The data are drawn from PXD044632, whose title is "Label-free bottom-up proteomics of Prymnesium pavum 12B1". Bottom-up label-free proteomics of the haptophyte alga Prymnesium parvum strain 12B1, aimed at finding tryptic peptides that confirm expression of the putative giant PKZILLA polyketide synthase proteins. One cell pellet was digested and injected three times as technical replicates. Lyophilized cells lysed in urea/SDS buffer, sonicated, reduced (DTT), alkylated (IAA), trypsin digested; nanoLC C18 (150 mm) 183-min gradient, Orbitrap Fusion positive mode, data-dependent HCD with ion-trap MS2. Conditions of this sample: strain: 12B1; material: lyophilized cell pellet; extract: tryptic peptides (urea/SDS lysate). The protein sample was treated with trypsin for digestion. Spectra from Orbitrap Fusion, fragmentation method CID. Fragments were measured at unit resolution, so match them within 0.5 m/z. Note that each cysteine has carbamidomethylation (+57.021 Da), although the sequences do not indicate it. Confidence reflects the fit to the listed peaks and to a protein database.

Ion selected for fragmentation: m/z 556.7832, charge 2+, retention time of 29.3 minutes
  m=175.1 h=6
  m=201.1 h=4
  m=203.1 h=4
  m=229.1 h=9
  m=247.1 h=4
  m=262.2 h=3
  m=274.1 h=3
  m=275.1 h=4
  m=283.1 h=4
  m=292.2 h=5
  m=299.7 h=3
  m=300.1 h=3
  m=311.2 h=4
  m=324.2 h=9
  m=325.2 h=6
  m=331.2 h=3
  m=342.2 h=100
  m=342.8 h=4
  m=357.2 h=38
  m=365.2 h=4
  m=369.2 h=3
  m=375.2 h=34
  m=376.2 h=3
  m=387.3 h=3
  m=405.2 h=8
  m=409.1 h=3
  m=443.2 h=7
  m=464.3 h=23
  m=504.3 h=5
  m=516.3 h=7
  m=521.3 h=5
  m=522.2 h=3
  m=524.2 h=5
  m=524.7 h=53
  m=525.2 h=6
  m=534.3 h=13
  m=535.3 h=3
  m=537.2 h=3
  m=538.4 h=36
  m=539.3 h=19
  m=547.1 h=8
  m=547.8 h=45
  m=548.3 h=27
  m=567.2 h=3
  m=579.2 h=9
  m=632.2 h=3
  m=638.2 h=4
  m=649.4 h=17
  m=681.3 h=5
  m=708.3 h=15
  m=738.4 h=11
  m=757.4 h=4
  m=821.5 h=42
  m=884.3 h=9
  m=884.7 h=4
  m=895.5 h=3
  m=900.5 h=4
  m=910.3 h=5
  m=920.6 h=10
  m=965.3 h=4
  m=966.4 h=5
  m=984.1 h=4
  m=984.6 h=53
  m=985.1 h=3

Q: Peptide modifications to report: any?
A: Affirmative: oxidation on M7.

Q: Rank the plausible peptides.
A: KYLEDVM(ox)AK (confidence 99%)

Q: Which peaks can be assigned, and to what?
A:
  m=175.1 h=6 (?)
  m=201.1 h=4 (y2-NH3)
  m=203.1 h=4 (?)
  m=229.1 h=9 (?)
  m=247.1 h=4 (?)
  m=262.2 h=3 (?)
  m=274.1 h=3 (b2-H2O)
  m=275.1 h=4 (b2-NH3)
  m=283.1 h=4 (?)
  m=292.2 h=5 (b2)
  m=299.7 h=3 (?)
  m=300.1 h=3 (?)
  m=311.2 h=4 (?)
  m=324.2 h=9 (?)
  m=325.2 h=6 (?)
  m=331.2 h=3 (?)
  m=342.2 h=100 (?)
  m=342.8 h=4 (?)
  m=357.2 h=38 (?)
  m=365.2 h=4 (y3)
  m=369.2 h=3 (?)
  m=375.2 h=34 (?)
  m=376.2 h=3 (?)
  m=387.3 h=3 (b3-H2O)
  m=405.2 h=8 (b3)
  m=409.1 h=3 (?)
  m=443.2 h=7 (?)
  m=464.3 h=23 (y4)
  m=504.3 h=5 (?)
  m=516.3 h=7 (b4-H2O)
  m=521.3 h=5 (?)
  m=522.2 h=3 (?)
  m=524.2 h=5 (?)
  m=524.7 h=53 (?)
  m=525.2 h=6 (?)
  m=534.3 h=13 (b4)
  m=535.3 h=3 (b4 isotope)
  m=537.2 h=3 (?)
  m=538.4 h=36 (?)
  m=539.3 h=19 (?)
  m=547.1 h=8 (?)
  m=547.8 h=45 (parent-H2O^2)
  m=548.3 h=27 (?)
  m=567.2 h=3 (?)
  m=579.2 h=9 (y5)
  m=632.2 h=3 (b5-NH3)
  m=638.2 h=4 (?)
  m=649.4 h=17 (b5)
  m=681.3 h=5 (?)
  m=708.3 h=15 (y6)
  m=738.4 h=11 (?)
  m=757.4 h=4 (?)
  m=821.5 h=42 (y7)
  m=884.3 h=9 (?)
  m=884.7 h=4 (?)
  m=895.5 h=3 (b7)
  m=900.5 h=4 (?)
  m=910.3 h=5 (?)
  m=920.6 h=10 (?)
  m=965.3 h=4 (?)
  m=966.4 h=5 (?)
  m=984.1 h=4 (?)
  m=984.6 h=53 (y8)
  m=985.1 h=3 (?)